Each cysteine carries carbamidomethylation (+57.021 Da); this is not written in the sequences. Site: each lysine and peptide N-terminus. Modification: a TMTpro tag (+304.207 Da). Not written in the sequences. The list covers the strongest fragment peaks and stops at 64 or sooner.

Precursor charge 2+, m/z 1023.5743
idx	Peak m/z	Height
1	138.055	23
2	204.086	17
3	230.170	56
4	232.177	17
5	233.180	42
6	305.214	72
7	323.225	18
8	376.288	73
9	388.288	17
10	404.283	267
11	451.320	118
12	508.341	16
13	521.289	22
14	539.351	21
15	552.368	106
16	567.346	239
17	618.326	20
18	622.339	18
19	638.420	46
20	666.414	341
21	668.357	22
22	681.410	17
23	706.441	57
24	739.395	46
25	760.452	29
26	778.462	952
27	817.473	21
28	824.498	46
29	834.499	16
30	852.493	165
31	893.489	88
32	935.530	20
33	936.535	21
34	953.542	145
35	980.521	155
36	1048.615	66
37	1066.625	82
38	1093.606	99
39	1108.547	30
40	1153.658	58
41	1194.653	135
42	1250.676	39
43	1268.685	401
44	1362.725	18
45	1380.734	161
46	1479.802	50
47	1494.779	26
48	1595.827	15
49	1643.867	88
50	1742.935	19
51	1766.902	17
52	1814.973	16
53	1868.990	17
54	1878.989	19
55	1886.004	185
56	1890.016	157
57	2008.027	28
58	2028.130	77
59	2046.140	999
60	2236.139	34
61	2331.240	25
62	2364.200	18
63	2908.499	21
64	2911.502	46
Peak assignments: [(2046.140, "prec"), (778.462, "y4"), (1268.685, "b8"), (666.414, "b3"), (404.283, "b1"), (567.346, "b2"), (852.493, "b4"), (1380.734, "y9"), (980.521, "y6"), (953.542, "b5"), (1194.653, "y8"), (451.320, "y1"), (552.368, "y2"), (1093.606, "y7"), (893.489, "y5"), (1066.625, "b6"), (376.288, "a1"), (305.214, "tag ion"), (1048.615, "b6-H2O"), (1153.658, "b7"), (1479.802, "y10"), (638.420, "a3"), (824.498, "a4"), (1250.676, "b8-H2O"), (760.452, "y4-H2O"), (1494.779, "b10"), (936.535, "b5-H2O 13C"), (539.351, "a2"), (935.530, "b5-H2O"), (1362.725, "y9-H2O"), (681.410, "y3"), (1595.827, "b11")]
Suggested sequence: VYVWTLSDPETK
Assignment confidence: very strong
PTMs: only the fixed ones; Elemental formula: C83[13C]14H150N16[15N]4O27; Precursor mass error: +0.5 ppm; Matched intensity: 81%; Bonds covered: 11 of 11; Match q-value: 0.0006; Taxon: Rattus norvegicus; Residues the ladder does not order: none

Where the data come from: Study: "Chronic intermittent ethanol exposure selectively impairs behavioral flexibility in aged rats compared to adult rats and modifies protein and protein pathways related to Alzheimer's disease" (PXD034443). Sample source (organism): Rattus norvegicus. Recorded for this sample: material: hippocampus; time: aged (70 weeks old at start); tmt mix: ethanol gavage and water gavage rats; fraction: 11. Enzymatic digestion was performed using trypsin. MS/MS acquired on Q Exactive HF.